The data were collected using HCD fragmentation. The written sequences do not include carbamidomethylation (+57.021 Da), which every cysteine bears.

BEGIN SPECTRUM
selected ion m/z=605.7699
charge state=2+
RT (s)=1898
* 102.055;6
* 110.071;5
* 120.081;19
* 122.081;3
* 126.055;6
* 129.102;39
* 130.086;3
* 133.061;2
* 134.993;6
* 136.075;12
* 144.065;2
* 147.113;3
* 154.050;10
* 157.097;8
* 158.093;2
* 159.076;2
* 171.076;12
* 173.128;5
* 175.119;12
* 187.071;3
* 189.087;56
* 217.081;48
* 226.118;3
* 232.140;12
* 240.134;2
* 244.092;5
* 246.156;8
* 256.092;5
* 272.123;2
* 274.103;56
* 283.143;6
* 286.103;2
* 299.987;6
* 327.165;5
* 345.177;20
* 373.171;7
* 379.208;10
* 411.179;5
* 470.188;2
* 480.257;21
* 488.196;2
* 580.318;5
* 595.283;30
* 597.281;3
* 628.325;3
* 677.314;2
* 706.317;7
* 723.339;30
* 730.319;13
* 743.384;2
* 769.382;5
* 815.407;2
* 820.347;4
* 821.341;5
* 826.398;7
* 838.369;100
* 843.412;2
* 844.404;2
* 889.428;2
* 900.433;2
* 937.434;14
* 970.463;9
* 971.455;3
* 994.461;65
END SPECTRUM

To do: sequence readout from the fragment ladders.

For precursor m/z 605.7699 and charge 2+: neutral mass 1209.525 Da.

With water plus a proton (19.018) as the starting point, the y ladder from the C-terminus reads:
y1 175.119: +156.101 = R
y2 232.140: +57.021 = G
y3 379.208: +147.068 = F
y4 480.257: +101.049 = T
y5 595.283: +115.026 = D
y6 723.339: +128.056 = Q
y7 838.369: +115.030 = maybe D
y8 937.434: +99.065 = V
y9 994.461: +57.027 = G
Delta (MH+ - last y): 216.07 = tentatively D + T, or E + S, order unknown

Take a proton (1.007) as the start and read the b series from the N-terminus:
b2 217.081: +216.074 = tentatively D + T, or E + S, order unknown
b3 274.103: +57.022 = G
b4 373.171: +99.068 = V
b5 488.196: +115.025 = maybe D

Together the steps give [216.074 Da]GV[115.025 Da]QDTFGR, with each open stretch written as its mass.

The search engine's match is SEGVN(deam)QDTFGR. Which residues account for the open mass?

- SE: calculated 216.075, observed 216.074
- N(deam): calculated 115.027, observed 115.025
Total: 1209.526 Da calculated, 1209.525 Da from the precursor.

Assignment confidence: 99%
Peak assignments: 838.37 y7, 994.46 y9, 274.10 b3, 189.09 a2, 217.08 b2, 129.10 int(GV-28), 723.34 y6, 595.28 y5, 480.26 y4, 345.18 a4, 120.08 immonium F, 937.43 y8, 232.14 y2, 175.12 y1, 379.21 y3, 157.10 int(GV), 706.32 y6-17, 373.17 b4, 102.06 immonium E, 256.09 b3-18, 411.18 y7-17^2, 821.34 y7-17, 244.09 int(N(deam)Q), 187.07 int(EG), 470.19 b5-18, 158.09 y1-17, 488.20 b5, 272.12 int(GVN(deam)), 159.08 int(EG-28)